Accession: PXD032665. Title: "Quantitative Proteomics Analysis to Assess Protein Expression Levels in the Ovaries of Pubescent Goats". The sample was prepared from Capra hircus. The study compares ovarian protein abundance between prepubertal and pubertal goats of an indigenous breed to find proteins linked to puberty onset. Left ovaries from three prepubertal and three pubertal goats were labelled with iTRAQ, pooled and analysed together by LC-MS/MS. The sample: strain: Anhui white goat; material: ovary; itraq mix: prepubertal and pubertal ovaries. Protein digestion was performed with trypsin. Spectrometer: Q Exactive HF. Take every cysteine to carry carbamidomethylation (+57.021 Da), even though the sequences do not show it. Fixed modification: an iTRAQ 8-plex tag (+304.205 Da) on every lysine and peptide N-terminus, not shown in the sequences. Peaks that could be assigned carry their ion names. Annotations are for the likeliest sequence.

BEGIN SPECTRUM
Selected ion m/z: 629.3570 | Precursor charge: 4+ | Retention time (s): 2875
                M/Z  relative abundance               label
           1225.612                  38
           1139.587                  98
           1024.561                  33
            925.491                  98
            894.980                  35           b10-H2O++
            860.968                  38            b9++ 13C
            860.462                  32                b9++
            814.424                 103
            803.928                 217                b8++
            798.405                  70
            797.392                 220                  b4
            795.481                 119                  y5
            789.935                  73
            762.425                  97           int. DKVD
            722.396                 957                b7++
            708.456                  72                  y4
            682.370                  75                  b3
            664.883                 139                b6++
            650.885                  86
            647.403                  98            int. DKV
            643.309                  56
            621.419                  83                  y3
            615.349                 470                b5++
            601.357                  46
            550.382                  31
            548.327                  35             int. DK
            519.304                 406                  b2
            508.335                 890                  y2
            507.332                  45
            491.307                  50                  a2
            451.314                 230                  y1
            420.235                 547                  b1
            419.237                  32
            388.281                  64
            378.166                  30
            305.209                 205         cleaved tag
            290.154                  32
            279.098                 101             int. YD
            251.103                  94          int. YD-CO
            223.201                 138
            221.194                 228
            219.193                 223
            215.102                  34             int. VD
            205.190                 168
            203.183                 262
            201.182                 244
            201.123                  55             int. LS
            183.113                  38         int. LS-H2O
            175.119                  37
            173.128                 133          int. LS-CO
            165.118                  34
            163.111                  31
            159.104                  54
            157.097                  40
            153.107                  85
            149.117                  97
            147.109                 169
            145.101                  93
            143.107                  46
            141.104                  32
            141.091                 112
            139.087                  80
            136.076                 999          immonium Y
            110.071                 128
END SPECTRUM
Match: DVYDKVDYLSSLGK
Posterior probability: 0.99
Alternatives: -
PTMs: only the fixed ones; Molecular formula: C93[13C]21H184N25[15N]3O34; Monoisotopic mass: 2513.4145 Da; Mass error: -6.2 ppm; Share of listed intensity explained: 67%; Bonds covered: 13 of 13; Neutral mass: 2513.399 Da